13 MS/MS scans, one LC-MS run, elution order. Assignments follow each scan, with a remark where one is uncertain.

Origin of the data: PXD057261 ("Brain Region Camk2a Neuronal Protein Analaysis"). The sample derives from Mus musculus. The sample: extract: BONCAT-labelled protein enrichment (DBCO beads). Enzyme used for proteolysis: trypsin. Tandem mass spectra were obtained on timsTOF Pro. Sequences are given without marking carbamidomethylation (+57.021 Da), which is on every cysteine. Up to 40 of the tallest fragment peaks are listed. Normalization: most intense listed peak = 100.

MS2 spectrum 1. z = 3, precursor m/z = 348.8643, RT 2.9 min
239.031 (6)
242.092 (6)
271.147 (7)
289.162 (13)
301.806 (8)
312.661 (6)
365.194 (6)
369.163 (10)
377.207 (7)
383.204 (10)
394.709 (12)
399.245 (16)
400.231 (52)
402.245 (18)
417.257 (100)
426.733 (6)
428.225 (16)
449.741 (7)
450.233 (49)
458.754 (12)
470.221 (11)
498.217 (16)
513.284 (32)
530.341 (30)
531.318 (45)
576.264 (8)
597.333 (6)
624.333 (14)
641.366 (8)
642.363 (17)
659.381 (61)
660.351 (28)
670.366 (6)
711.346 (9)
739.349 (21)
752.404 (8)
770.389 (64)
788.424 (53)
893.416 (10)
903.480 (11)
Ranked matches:
1. KQEELNRK | 0.99
Mods: none
Calculated mass: 1043.5724 Da
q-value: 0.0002
Measured neutral mass: 1043.571 Da
Fragment annotation: 394.709 [y6++] | 399.245 [y3-H2O+] | 400.231 [y3-NH3+] | 417.257 [y3+] | 449.741 [b7++] | 450.233 [y7-NH3++] | 458.754 [y7++] | 498.217 [b4-NH3+] | 530.341 [y4+] | 641.366 [y5-H2O+] | 642.363 [y5-NH3+] | 659.381 [y5+] | 788.424 [y6+]

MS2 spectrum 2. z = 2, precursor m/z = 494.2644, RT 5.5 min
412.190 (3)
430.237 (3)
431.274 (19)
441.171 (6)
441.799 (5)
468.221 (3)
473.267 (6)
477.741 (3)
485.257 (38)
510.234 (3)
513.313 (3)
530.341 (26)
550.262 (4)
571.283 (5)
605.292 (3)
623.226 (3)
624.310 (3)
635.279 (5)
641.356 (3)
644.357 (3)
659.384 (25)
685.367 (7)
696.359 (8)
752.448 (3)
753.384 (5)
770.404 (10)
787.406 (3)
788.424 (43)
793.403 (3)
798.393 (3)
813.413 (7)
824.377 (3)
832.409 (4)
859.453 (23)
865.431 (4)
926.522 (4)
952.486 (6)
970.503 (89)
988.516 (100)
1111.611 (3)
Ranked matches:
1. QAEEVKQR | 0.99
Mods: none
Calculated mass: 986.5145 Da
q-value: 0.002
Protein: EF-hand domain-containing protein D2 (Efhd2, Q9D8Y0)
Measured neutral mass: 986.514 Da
Fragment annotation: 430.237 [y7++] | 431.274 [y3+] | 485.257 [parent-H2O++] | 513.313 [y4-NH3+] | 530.341 [y4+] | 659.384 [y5+] | 770.404 [y6-H2O+] | 788.424 [y6+] | 813.413 [b7+] | 859.453 [y7+]

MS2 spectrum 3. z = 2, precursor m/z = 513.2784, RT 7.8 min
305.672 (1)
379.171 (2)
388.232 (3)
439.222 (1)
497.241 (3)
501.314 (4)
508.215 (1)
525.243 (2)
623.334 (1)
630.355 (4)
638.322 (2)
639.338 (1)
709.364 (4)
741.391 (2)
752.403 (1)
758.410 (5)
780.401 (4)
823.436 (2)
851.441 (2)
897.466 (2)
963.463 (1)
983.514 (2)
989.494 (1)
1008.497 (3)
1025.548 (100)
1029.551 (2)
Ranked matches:
1. [Gln->pyro-Glu]-QRQEIAAAR | 0.99
Mods: cyclisation to pyroglutamate on the N-terminus
Calculated mass: 1024.5414 Da
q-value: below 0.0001
Protein: Junctophilin-4 (Jph4, Q80WT0)
Measured neutral mass: 1024.542 Da
Fragment annotation: 379.171 [b3-NH3+] | 388.232 [y4+] | 501.314 [y5+] | 508.215 [b4-NH3+] | 525.243 [b4+] | 630.355 [y6+] | 638.322 [b5+] | 709.364 [b6+] | 741.391 [y7-NH3+] | 752.403 [a7+] | 758.410 [y7+] | 780.401 [b7+] | 851.441 [b8+] | 1025.548 [parent+]

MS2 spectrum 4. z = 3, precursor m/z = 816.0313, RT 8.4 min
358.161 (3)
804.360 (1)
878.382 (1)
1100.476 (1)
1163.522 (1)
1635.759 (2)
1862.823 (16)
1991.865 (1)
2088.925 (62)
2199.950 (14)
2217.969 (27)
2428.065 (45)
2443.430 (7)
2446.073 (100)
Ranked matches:
1. EVEPEPTEEKDVDADEEDSRK | 0.90
Mods: none
Calculated mass: 2445.0667 Da
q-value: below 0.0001
Protein: Eukaryotic translation initiation factor 2 subunit 2 (Eif2s2, Q99L45)
Measured neutral mass: 2445.072 Da
Fragment annotation: 358.161 [b3+] | 878.382 [y7+] | 1100.476 [y19-H2O++] | 1163.522 [y10+] | 1862.823 [y16+] | 1991.865 [y17+] | 2088.925 [y18+] | 2199.950 [y19-H2O+] | 2217.969 [y19+] | 2446.073 [parent+]

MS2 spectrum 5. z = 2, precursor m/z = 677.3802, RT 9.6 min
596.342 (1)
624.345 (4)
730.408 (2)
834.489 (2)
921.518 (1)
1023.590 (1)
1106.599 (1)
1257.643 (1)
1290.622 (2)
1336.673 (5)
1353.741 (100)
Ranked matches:
1. SSRPPVPISNATK | 0.90
Mods: none
Calculated mass: 1352.7412 Da
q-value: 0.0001
Protein: Calmodulin-regulated spectrin-associated protein 1 (Camsap1, A2AHC3)
Measured neutral mass: 1352.746 Da
Fragment annotation: 624.345 [b6+] | 730.408 [y7+] | 834.489 [b8+] | 921.518 [b9+] | 1023.590 [y10+] | 1106.599 [b11+]

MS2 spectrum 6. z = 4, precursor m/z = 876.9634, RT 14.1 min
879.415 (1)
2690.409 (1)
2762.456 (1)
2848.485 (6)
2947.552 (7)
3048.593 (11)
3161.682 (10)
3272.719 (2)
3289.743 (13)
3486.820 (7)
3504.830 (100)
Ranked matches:
1. SQQLTVSAAQKPRPSSGNLLQSPEPSYGPARPR | 0.60
2. something else | 0.40
Measured neutral mass: 3503.824 Da
Fragment annotation: 2690.409 [y25+] | 2848.485 [y27+] | 2947.552 [y28+] | 3048.593 [y29+] | 3161.682 [y30+] | 3272.719 [y31-NH3+] | 3289.743 [y31+] | 3504.830 [parent+]

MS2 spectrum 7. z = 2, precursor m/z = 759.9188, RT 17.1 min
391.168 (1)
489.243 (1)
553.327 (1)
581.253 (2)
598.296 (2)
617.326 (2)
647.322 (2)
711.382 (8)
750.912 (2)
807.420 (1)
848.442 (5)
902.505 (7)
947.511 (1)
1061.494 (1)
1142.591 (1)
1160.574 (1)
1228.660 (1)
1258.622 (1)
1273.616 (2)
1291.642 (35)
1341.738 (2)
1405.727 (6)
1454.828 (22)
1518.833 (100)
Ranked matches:
1. ILM[Oxidation]DKPEMSVVLK | 0.90
Mods: oxidation on M3
Calculated mass: 1517.8197 Da
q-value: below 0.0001
Protein: Puromycin-sensitive aminopeptidase (Npepps, Q11011)
Measured neutral mass: 1517.823 Da
Fragment annotation: 489.243 [b4+] | 617.326 [b5+] | 750.912 [parent-H2O++] | 902.505 [y8+] | 1061.494 [b9+] | 1160.574 [b10+] | 1228.660 [y11-CH4SO+] | 1341.738 [y12-CH4SO+] | 1405.727 [y12+] | 1518.833 [parent+]

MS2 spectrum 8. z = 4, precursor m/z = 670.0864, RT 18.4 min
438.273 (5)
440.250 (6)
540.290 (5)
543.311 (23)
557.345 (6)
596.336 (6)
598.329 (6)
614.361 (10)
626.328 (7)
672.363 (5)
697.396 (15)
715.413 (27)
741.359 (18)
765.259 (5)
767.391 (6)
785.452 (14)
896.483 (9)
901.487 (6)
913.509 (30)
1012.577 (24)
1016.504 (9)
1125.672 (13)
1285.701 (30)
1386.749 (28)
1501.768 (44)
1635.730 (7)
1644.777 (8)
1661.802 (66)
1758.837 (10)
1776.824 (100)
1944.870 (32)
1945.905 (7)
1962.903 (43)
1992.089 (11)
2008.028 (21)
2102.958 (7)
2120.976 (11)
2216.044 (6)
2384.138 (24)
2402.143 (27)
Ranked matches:
1. FKPAIGTWDCDTCLVQNKPEAVK | 0.99
Mods: only the fixed ones
Calculated mass: 2676.3040 Da
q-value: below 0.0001
Protein: Nuclear pore complex protein Nup153 (Nup153, E9Q3G8)
Measured neutral mass: 2676.316 Da
Fragment annotation: 440.250 [int. PAIGT] | 543.311 [y5+] | 557.345 [b5+] | 614.361 [b6+] | 626.328 [int. PAIGTW] | 697.396 [b7-H2O+] | 715.413 [b7+] | 785.452 [y7+] | 896.483 [y8-NH3+] | 901.487 [b8+] | 913.509 [y8+] | 1012.577 [y9+] | 1125.672 [y10+] | 1285.701 [y11+] | 1386.749 [y12+] | 1501.768 [y13+] | 1644.777 [y14-NH3+] | 1661.802 [y14+] | 1776.824 [y15+] | 1962.903 [y16+] | 2102.958 [y18-H2O+] | 2120.976 [y18+] | 2216.044 [y19-H2O+] | 2384.138 [y21-H2O+] | 2402.143 [y21+]

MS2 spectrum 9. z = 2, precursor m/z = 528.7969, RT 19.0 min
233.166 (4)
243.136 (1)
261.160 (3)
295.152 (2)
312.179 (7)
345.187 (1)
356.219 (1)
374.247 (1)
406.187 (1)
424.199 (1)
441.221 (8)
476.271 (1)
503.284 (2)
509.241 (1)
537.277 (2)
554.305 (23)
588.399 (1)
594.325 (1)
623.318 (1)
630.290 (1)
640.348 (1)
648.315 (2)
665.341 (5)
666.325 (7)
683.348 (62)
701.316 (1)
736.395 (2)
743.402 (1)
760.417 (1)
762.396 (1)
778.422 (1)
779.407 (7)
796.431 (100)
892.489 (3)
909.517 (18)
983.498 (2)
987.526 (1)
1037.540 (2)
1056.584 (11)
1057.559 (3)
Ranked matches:
1. FLLELEHR | 0.99
Mods: none
Calculated mass: 1055.5764 Da
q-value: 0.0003
Protein: Ephexin-1 (Ngef, Q8CHT1)
Measured neutral mass: 1055.579 Da
Fragment annotation: 233.166 [a2+] | 243.136 [int. LE] | 261.160 [b2+] | 295.152 [y2-NH3+] | 312.179 [y2+] | 356.219 [int. LLE] | 374.247 [b3+] | 424.199 [y3-NH3+] | 441.221 [y3+] | 503.284 [b4+] | 537.277 [y4-NH3+] | 554.305 [y4+] | 665.341 [y5-H2O+] | 666.325 [y5-NH3+] | 683.348 [y5+] | 778.422 [y6-H2O+] | 779.407 [y6-NH3+] | 796.431 [y6+] | 892.489 [y7-NH3+] | 909.517 [y7+] | 1056.584 [parent+]

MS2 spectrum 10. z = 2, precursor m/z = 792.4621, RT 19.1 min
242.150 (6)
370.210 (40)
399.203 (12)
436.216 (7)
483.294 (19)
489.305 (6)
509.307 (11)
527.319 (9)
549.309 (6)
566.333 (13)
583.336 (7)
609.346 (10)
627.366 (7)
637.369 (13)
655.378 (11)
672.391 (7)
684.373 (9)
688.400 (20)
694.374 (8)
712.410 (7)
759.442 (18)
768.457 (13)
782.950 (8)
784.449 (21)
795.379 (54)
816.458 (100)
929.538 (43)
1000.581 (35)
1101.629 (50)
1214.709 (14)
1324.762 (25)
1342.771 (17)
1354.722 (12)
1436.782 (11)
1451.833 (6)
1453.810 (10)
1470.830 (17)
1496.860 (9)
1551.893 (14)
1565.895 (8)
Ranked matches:
1. IQQLTALGAAQATVKA | 0.99
Mods: none
Calculated mass: 1582.9043 Da
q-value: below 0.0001
Protein: Prefoldin subunit 5 (Pfdn5, Q9WU28)
Measured neutral mass: 1582.910 Da
Fragment annotation: 242.150 [b2+] | 370.210 [b3+] | 483.294 [b4+] | 489.305 [y5+] | 566.333 [b5-H2O+] | 637.369 [b6-H2O+] | 655.378 [b6+] | 688.400 [y7+] | 759.442 [y8+] | 768.457 [b7+] | 816.458 [y9+] | 929.538 [y10+] | 1000.581 [y11+] | 1101.629 [y12+] | 1214.709 [y13+] | 1324.762 [y14-H2O+] | 1342.771 [y14+] | 1453.810 [y15-NH3+] | 1470.830 [y15+]

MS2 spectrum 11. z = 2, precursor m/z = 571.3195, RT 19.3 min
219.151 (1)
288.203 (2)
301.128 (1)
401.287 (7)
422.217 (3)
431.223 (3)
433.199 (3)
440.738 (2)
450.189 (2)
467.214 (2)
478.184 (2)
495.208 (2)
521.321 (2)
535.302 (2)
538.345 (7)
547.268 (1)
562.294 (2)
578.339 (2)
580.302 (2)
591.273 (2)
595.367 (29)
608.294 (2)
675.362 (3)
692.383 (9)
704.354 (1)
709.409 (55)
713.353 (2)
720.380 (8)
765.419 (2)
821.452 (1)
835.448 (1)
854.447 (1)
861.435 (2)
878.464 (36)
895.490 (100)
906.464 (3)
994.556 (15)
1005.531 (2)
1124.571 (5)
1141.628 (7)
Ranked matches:
1. FVWNGHLLR | 0.99
Mods: none
Calculated mass: 1140.6192 Da
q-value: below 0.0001
Protein: Phosphatidylinositol-3-phosphatase SAC1 (Sacm1l, Q9EP69)
Measured neutral mass: 1140.624 Da
Fragment annotation: 219.151 [a2+] | 288.203 [y2+] | 301.128 [int. WN] | 401.287 [y3+] | 422.217 [int. NGHL] | 495.208 [int. WNGH] | 521.321 [y4-NH3+] | 538.345 [y4+] | 547.268 [b4+] | 578.339 [y5-NH3+] | 595.367 [y5+] | 692.383 [y6-NH3+] | 709.409 [y6+] | 878.464 [y7-NH3+] | 895.490 [y7+] | 994.556 [y8+] | 1141.628 [parent+]

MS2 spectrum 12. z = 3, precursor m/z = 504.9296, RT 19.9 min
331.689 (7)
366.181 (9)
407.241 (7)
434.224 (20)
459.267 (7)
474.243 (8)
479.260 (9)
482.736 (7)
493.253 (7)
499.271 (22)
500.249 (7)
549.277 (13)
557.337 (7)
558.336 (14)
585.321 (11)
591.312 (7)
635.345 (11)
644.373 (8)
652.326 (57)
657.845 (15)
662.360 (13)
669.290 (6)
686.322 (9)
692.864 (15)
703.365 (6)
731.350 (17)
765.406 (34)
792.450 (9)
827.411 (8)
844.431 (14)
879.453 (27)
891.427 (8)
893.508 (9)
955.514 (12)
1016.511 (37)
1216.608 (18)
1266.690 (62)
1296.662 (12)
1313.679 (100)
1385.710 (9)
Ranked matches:
1. QAPSLHNLFAVCR | 0.99
Mods: only the fixed ones
Calculated mass: 1511.7667 Da
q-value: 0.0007
Protein: Auxilin (Dnajc6, Q80TZ3)
Measured neutral mass: 1511.767 Da
Fragment annotation: 366.181 [b4-H2O+] | 434.224 [y3+] | 479.260 [b5-H2O+] | 500.249 [y8-NH3++] | 549.277 [int. PSLHN] | 652.326 [y5+] | 662.360 [int. PSLHNL] | 692.864 [y12++] | 731.350 [b7-NH3+] | 765.406 [y6+] | 844.431 [b8-NH3+] | 879.453 [y7+] | 1016.511 [y8+] | 1296.662 [y11-NH3+] | 1313.679 [y11+]

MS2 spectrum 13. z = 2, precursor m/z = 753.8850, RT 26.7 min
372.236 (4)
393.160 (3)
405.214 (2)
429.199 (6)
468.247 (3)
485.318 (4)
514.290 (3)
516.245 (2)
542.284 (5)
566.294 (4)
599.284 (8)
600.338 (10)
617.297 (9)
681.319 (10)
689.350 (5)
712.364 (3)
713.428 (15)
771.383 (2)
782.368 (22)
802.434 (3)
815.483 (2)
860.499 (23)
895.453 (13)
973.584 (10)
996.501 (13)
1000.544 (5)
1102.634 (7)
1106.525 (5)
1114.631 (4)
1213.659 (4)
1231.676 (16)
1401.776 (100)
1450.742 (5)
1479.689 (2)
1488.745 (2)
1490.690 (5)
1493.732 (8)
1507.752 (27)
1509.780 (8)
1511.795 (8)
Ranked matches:
1. [Gln->pyro-Glu]-QLKDPFLTFGDSR | 0.60
2. something else | 0.40
Measured neutral mass: 1505.755 Da
Fragment annotation: 468.247 [b4+] | 689.350 [y12-H2O++] | 712.364 [b6+]